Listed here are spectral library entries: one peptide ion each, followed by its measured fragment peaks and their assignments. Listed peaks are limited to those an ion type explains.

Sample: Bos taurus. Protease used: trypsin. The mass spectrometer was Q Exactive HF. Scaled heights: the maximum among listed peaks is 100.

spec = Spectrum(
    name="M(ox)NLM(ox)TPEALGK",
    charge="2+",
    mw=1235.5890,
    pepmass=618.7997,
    peak_list={86.097: (81, "immonium L/I"), 102.055: (21, "immonium E"), 104.053: (17, "immonium M"), 129.102: (100, "y1-H2O"), 130.087: (18, "y1-NH3"), 147.112: (32, "y1"), 186.125: (10, "y2-H2O"), 204.134: (32, "y2"), 262.085: (25, "b2"), 317.215: (13, "y3"), 375.169: (14, "b3"), 388.257: (11, "y4"), 614.347: (23, "y6"), 715.396: (17, "y7"), 798.432: (13, "y8-CH4SO"), 862.434: (15, "y8")}
)
Est. probability: 99%